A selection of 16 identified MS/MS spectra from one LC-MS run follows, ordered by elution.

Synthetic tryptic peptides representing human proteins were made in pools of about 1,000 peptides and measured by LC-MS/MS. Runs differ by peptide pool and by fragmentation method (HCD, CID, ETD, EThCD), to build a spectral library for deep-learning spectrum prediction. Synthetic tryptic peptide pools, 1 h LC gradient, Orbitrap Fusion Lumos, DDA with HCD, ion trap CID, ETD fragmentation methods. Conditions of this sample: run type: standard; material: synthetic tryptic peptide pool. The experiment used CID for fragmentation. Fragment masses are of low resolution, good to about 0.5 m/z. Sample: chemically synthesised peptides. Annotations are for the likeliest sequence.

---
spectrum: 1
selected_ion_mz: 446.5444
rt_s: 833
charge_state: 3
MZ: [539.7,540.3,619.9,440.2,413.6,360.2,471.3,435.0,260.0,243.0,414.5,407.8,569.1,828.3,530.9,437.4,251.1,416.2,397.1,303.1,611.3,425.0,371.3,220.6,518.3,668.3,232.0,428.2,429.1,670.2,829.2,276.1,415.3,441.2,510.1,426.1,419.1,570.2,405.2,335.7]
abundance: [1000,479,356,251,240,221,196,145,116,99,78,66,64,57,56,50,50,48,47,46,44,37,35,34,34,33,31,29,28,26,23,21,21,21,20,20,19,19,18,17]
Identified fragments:
- y2 +QR, 303.1
- y3 +H, 440.2
- y3++, 220.6
- y4 +E, 569.1
- y5 +V, 668.3
- y6 +C(cam), 828.3
- y7++ +L, 471.3
- y8++ +H, 539.7
- y8+++, 360.2
- y9++ +C(cam), 619.9
- y9+++, 413.6
- b2 +VC(cam), 260.0
- b3 +H, 397.1
- b4 +L, 510.1
- b5 +C(cam), 670.2
- b8++ +VEH, 518.3
- b2-NH3, 243.0
- a2, 232.0
- y3 13C, 441.2
- y4 13C, 570.2
- y6 13C, 829.2
Ranked matches: {"VC(cam)HLC(cam)VEHQR": 0.99}
Formula: C54H88N20O16S2 | Mass error: -1.1 ppm | Cleavages seen: 8 of 9 | Precursor neutral mass: 1336.611 Da | Stretches of unproven order: Q9-R10

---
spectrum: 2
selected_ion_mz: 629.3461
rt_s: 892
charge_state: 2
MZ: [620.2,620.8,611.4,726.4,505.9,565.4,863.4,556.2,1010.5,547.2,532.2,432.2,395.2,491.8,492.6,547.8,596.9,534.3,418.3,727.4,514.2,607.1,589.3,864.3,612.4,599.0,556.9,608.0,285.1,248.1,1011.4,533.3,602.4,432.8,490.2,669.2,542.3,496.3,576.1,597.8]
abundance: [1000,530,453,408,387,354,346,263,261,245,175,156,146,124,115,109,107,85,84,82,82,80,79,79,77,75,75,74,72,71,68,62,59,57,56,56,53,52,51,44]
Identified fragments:
- y2 +TK, 248.1
- y3 +F, 395.2
- y4 +H, 532.2
- y5 +H, 669.2
- b4, 490.2
- b5 +V, 589.3
- b6 +H, 726.4
- b7 +H, 863.4
- b7++, 432.2
- b8 +F, 1010.5
- b8++, 505.9
- b9++ +T, 556.2
- y4-H2O, 514.2
- prec-H2O++, 620.2
- y4 13C, 533.3
- b6 13C, 727.4
- b7 13C, 864.3
- b8 13C, 1011.4
Ranked matches: {"GLYRVHHFTK": 0.99}
Formula: C59H88N18O13 | Mass error: -0.1 ppm | Cleavages seen: 6 of 9 | Precursor neutral mass: 1256.678 Da | Stretches of unproven order: G1-R4

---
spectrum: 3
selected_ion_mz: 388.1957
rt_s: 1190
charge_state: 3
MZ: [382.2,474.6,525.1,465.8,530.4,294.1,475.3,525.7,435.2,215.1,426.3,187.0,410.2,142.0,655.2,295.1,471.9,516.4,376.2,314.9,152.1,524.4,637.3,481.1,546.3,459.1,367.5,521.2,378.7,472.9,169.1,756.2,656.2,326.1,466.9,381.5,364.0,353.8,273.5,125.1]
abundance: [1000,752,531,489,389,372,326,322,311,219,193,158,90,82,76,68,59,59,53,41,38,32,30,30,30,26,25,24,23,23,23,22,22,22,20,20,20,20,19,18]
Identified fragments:
- y2 +FK, 294.1
- y4 +HD, 546.3
- y7++ +SSV, 410.2
- y8++ +E, 474.6
- y9++ +T, 525.1
- b2 +LT, 215.1
- b8++, 435.2
- b3-H2O, 326.1
- b8-H2O++, 426.3
- a2, 187.0
- prec-H2O+++, 382.2
Ranked matches: {"LTESSVHDFK": 0.99}
Formula: C51H79N13O18 | Mass error: -1.1 ppm | Cleavages seen: 5 of 9 | Precursor neutral mass: 1161.565 Da | Stretches of unproven order: S4-V6, H7-D8, F9-K10

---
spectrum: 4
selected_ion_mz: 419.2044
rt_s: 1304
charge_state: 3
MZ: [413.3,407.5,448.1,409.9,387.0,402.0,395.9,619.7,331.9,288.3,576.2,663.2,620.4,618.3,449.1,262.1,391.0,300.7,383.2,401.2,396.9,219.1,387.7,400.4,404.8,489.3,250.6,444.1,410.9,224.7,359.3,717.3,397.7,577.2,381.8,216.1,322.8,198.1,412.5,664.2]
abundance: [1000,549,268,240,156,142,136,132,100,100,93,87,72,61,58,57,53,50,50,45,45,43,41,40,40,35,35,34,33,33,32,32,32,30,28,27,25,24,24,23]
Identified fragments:
- y2 +SR, 262.1
- y3 +W, 448.1
- y4 +Q, 576.2
- y5 +S, 663.2
- b7++, 404.8
- b4-H2O, 444.1
- b5-H2O++, 288.3
- a2, 198.1
- prec-H2O+++, 413.3
- y3 13C, 449.1
- y4 13C, 577.2
- y5 13C, 664.2
Ranked matches: {"QPHVMSQWSR": 0.98}
Formula: C54H82N18O15S | Mass error: -1.1 ppm | Cleavages seen: 4 of 9 | Precursor neutral mass: 1254.591 Da | Stretches of unproven order: Q1-M5, S9-R10

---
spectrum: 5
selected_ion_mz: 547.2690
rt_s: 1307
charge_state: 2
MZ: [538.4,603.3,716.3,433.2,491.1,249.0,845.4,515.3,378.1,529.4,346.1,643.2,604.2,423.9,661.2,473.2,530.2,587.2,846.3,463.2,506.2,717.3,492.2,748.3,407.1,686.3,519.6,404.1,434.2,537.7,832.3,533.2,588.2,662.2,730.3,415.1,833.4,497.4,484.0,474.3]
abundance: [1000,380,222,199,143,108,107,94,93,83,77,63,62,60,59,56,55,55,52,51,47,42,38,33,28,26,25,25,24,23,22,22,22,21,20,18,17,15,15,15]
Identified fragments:
- y3 +GNR, 346.1
- y4 +S, 433.2
- y6 +GL, 603.3
- y7 +I, 716.3
- y8 +E, 845.4
- b2 +M(ox)T, 249.0
- b3 +E, 378.1
- b4 +I, 491.1
- b6 +GL, 661.2
- b7 +S, 748.3
- y4-H2O, 415.1
- b4-H2O, 473.2
- b6-H2O, 643.2
- b7-H2O, 730.3
- a4, 463.2
- prec-H2O++, 538.4
- y4 13C, 434.2
- b4-H2O 13C, 474.3
- b4 13C, 492.2
- y6 13C, 604.2
- b6 13C, 662.2
- y7 13C, 717.3
- y8 13C, 846.3
Ranked matches: {"M(ox)TEIGLSGNR": 0.99}
Formula: C43H76N14O17S | Mass error: +0.1 ppm | Cleavages seen: 5 of 9 | Precursor neutral mass: 1092.523 Da | Stretches of unproven order: M1-T2, G5-L6, G8-R10

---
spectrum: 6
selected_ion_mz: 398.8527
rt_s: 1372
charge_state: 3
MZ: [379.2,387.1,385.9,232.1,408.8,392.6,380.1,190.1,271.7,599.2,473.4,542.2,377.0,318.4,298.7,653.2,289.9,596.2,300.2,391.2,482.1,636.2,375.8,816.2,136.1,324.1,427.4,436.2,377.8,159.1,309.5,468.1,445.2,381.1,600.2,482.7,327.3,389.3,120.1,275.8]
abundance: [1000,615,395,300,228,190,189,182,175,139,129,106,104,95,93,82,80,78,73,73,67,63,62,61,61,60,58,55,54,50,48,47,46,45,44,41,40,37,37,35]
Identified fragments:
- y2 +GR, 232.1
- y3 +F, 379.2
- y3++, 190.1
- y4 +Y, 542.2
- y4++, 271.7
- y5 +G, 599.2
- y5++, 300.2
- y8++ +QGS, 436.2
- b2 +WH, 324.1
- b5 +QGS, 596.2
- b5++, 298.7
- b6 +G, 653.2
- b6++, 327.3
- b7 +Y, 816.2
- b7++, 408.8
- b8++ +F, 482.1
- b6-NH3, 636.2
- b6-H2O++, 318.4
- b8-H2O++, 473.4
- b5-H2O++ or b5-NH3++, 289.9
- Imm-F, 120.1
- Imm-Y, 136.1
- y3 13C, 380.1
- y5 13C, 600.2
Ranked matches: {"WHQGSGYFGR": 0.99}
Formula: C55H71N17O14 | Mass error: -0.3 ppm | Cleavages seen: 5 of 9 | Precursor neutral mass: 1193.536 Da | Stretches of unproven order: W1-H2, Q3-S5, G9-R10

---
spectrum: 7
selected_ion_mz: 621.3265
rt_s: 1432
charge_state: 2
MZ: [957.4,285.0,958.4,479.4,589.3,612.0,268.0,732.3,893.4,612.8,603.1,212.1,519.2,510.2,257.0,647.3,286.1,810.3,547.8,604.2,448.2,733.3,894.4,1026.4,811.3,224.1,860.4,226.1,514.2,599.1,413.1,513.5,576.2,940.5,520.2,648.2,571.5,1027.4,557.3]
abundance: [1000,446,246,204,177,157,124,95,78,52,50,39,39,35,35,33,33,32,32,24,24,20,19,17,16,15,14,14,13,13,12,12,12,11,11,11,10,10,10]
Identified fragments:
- y6, 732.3
- y8 +PQ, 957.4
- y8++, 479.4
- y9++ +H, 547.8
- b2 +FH, 285.0
- b4 +PQ, 510.2
- b2-NH3, 268.0
- b5-H2O, 589.3
- a2, 257.0
- prec-H2O++, 612.0
- y6 13C, 733.3
- y8 13C, 958.4
Ranked matches: {"FHPQPM(ox)IISR": 0.90}
Formula: C56H88N16O14S | Mass error: -0.2 ppm | Cleavages seen: 3 of 9 | Precursor neutral mass: 1240.638 Da | Stretches of unproven order: P3-Q4, P5-R10

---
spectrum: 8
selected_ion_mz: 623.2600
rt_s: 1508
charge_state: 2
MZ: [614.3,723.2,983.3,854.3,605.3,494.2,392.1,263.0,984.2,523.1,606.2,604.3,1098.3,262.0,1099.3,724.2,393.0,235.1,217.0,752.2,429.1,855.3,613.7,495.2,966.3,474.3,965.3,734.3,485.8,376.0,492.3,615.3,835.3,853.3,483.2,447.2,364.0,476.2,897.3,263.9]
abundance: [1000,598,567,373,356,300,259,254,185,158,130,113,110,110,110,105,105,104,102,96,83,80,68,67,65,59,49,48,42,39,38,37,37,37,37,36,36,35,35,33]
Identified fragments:
- y2 +DK, 262.0
- y4 +TM, 494.2
- y6 +TQ, 723.2
- y7 +M, 854.3
- y8 +E, 983.3
- y8++, 492.3
- y9 +D, 1098.3
- b2 +FD, 263.0
- b3 +E, 392.1
- b4 +M, 523.1
- b6 +TQ, 752.2
- b7 +T, 853.3
- b9 +MD, 1099.3
- y3-NH3, 376.0
- y4-H2O, 476.2
- y8-H2O, 965.3
- y8-H2O++, 483.2
- b6-H2O, 734.3
- b7-H2O, 835.3
- a2, 235.1
- a3, 364.0
- prec-H2O++, 614.3
- y6 13C, 724.2
- y7 13C, 855.3
Ranked matches: {"FDEMTQTMDK": 0.99}
Formula: C51H80N12O20S2 | Mass error: +0.1 ppm | Cleavages seen: 8 of 9 | Precursor neutral mass: 1244.505 Da | Stretches of unproven order: T5-Q6

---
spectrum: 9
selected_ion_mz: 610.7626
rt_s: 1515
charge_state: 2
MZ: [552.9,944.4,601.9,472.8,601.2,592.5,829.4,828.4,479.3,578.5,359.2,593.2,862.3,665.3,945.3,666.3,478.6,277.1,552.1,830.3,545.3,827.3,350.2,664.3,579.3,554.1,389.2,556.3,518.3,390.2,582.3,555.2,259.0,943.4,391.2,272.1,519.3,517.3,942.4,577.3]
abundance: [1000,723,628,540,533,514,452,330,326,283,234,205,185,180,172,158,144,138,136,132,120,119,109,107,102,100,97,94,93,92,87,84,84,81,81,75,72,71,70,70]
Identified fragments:
- y2 +PR, 272.1
- y3 +S, 359.2
- y4 +W, 545.3
- y8, 944.4
- y8++, 472.8
- b2 +M(ox)E, 277.1
- b7, 862.3
- b2-H2O, 259.0
- a5, 577.3
- prec-H2O++, 601.9
- y8 13C, 945.3
Ranked matches: {"M(ox)EPC(cam)AAWSPR": 0.90}
Formula: C51H77N15O16S2 | Mass error: -0.6 ppm | Cleavages seen: 4 of 9 | Precursor neutral mass: 1219.511 Da | Stretches of unproven order: M1-E2, P3-A6, P9-R10

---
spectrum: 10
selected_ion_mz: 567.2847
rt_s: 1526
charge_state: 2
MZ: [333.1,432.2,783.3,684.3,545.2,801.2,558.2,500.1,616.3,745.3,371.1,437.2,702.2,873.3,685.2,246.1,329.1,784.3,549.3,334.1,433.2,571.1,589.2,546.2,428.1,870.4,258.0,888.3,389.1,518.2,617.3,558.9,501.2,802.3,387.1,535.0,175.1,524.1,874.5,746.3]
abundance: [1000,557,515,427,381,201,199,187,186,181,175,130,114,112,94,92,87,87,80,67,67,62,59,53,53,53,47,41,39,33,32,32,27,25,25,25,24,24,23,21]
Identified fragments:
- y1 +R, 175.1
- y2 +A, 246.1
- y3 +S, 333.1
- y4 +V, 432.2
- y5 +L, 545.2
- y6 +A, 616.3
- y7 +E, 745.3
- y8 +Q, 873.3
- y8++, 437.2
- b3 +EMQ, 389.1
- b4 +E, 518.2
- b5 +A, 589.2
- b6 +L, 702.2
- b7 +V, 801.2
- b8 +S, 888.3
- y8-H2O++, 428.1
- b3-H2O, 371.1
- b4-H2O, 500.1
- b5-H2O, 571.1
- b6-H2O, 684.3
- b7-H2O, 783.3
- b8-H2O, 870.4
- prec-H2O++, 558.2
- y4 13C, 433.2
- y5 13C, 546.2
- y6 13C, 617.3
- y7 13C, 746.3
- b7-H2O 13C, 784.3
- b7 13C, 802.3
- y8 13C, 874.5
Ranked matches: {"EMQEALVSAR": 0.99}
Formula: C46H80N14O17S | Mass error: +0.2 ppm | Cleavages seen: 8 of 9 | Precursor neutral mass: 1132.555 Da | Stretches of unproven order: E1-M2

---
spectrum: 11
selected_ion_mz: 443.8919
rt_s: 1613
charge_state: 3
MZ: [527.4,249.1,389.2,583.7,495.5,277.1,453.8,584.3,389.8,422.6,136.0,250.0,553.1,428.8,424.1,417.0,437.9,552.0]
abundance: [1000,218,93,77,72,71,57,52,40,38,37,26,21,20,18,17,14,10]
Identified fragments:
- y6++, 389.2
- y7++ +E, 453.8
- y8++ +M(ox), 527.4
- y9++ +I, 583.7
- b2 +YI, 277.1
- b3 +M(ox), 424.1
- b4 +E, 553.1
- a2, 249.1
Ranked matches: {"YIM(ox)EFRVAER": 0.99}
Formula: C59H92N16O17S | Mass error: -0.6 ppm | Cleavages seen: 4 of 9 | Precursor neutral mass: 1328.654 Da | Stretches of unproven order: F5-R10

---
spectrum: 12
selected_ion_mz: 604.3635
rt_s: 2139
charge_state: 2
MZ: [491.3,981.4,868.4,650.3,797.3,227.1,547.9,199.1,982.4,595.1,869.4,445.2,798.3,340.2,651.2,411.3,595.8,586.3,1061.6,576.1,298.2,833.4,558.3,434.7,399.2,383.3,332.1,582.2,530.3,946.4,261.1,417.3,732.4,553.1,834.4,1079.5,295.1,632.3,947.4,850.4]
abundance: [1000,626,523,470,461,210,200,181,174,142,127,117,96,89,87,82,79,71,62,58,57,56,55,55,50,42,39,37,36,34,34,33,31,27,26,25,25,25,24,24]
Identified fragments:
- y4, 553.1
- y5 +P, 650.3
- y6 +F, 797.3
- y6++, 399.2
- y7 +A, 868.4
- y7++, 434.7
- y8 +I, 981.4
- y8++, 491.3
- y9++ +I, 547.9
- b2 +II, 227.1
- b3 +I, 340.2
- b4 +A, 411.3
- b5 +F, 558.3
- b9, 1061.6
- y5-H2O, 632.3
- y7-H2O, 850.4
- a2, 199.1
- a4, 383.3
- a5, 530.3
- prec-H2O++, 595.1
- y5 13C, 651.2
- y6 13C, 798.3
- y7 13C, 869.4
- y8 13C, 982.4
Ranked matches: {"IIIAFPRSYK": 0.99}
Formula: C59H94N14O13 | Mass error: -0.0 ppm | Cleavages seen: 7 of 9 | Precursor neutral mass: 1206.712 Da | Stretches of unproven order: R7-Y9

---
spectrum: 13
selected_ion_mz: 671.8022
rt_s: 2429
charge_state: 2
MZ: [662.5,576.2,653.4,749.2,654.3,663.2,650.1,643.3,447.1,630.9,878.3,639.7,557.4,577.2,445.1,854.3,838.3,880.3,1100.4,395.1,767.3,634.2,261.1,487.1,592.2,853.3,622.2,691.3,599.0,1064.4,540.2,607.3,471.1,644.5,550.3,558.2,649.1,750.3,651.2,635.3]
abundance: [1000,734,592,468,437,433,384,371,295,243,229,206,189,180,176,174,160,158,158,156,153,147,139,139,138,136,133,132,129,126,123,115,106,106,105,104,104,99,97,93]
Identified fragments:
- y2 +NK, 261.1
- y3 +W, 447.1
- y4 +E, 576.2
- y6 +YV, 838.3
- y8 +DM(ox), 1100.4
- y9++ +L, 607.3
- b6, 767.3
- b4-H2O, 487.1
- b5-H2O, 650.1
- b6-H2O, 749.2
- b7-H2O, 878.3
- b8-H2O, 1064.4
- prec-H2O++, 662.5
- y4 13C, 577.2
- b5-H2O 13C, 651.2
- b6-H2O 13C, 750.3
Ranked matches: {"ELDM(ox)YVEWNK": 0.99}
Formula: C60H87N13O20S | Mass error: -0.9 ppm | Cleavages seen: 6 of 9 | Precursor neutral mass: 1341.590 Da | Stretches of unproven order: D3-M4, Y5-V6, N9-K10

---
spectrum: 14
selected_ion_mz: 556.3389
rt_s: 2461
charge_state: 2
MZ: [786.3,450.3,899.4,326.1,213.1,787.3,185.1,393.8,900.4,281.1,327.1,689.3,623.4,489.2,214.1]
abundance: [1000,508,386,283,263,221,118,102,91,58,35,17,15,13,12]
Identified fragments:
- y4, 489.2
- y6 +SI, 689.3
- y7 +P, 786.3
- y7++, 393.8
- y8 +L, 899.4
- y8++, 450.3
- b2 +VI, 213.1
- b3 +L, 326.1
- b6 +PSI, 623.4
- a2, 185.1
- y7 13C, 787.3
- y8 13C, 900.4
Ranked matches: {"VILPSIDNIK": 0.90}
Formula: C51H90N12O15 | Mass error: -1.4 ppm | Cleavages seen: 4 of 9 | Precursor neutral mass: 1110.663 Da | Stretches of unproven order: V1-I2, S5-I6, D7-K10

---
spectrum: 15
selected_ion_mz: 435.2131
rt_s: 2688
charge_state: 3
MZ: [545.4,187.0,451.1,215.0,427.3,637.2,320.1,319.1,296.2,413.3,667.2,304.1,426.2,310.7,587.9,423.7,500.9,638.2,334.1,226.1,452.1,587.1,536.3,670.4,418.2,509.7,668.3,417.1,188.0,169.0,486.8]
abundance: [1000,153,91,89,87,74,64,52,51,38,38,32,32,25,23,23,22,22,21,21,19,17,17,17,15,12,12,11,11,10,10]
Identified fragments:
- y2 +ER, 304.1
- y3 +F, 451.1
- y3++, 226.1
- y4 +W, 637.2
- y4++, 319.1
- y8++, 545.4
- b2 +DV, 215.0
- b6, 667.2
- b6++, 334.1
- b7++ +W, 427.3
- a2, 187.0
- y3 13C, 452.1
- y4 13C, 638.2
- b6 13C, 668.3
Ranked matches: {"DVAHLMWFER": 0.99}
Formula: C60H86N16O15S | Mass error: -0.3 ppm | Cleavages seen: 4 of 9 | Precursor neutral mass: 1302.617 Da | Stretches of unproven order: D1-V2, A3-M6, E9-R10

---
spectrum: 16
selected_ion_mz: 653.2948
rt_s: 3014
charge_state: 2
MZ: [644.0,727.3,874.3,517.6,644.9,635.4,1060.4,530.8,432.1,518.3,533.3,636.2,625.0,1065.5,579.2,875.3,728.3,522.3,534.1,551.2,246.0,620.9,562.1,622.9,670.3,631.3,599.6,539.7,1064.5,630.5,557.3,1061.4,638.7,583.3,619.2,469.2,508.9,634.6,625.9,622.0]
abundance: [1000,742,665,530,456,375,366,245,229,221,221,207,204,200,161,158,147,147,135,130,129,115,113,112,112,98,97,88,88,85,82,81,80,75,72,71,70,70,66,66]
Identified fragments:
- y3 +FFR, 469.2
- y4 +N, 583.3
- y5 +S, 670.3
- y6 +G, 727.3
- y7 +F, 874.3
- y8 +W, 1060.4
- y8++, 530.8
- b2 +MN, 246.0
- b3 +W, 432.1
- b4 +F, 579.2
- b5 +G, 636.2
- b4-NH3, 562.1
- b5-NH3, 619.2
- a4, 551.2
- prec-H2O++, 644.0
- y6 13C, 728.3
- y7 13C, 875.3
- y8 13C, 1061.4
Ranked matches: {"MNWFGSNFFR": 0.99}
Formula: C62H80N16O14S | Mass error: -0.8 ppm | Cleavages seen: 6 of 9 | Precursor neutral mass: 1304.575 Da | Stretches of unproven order: M1-N2, F8-R10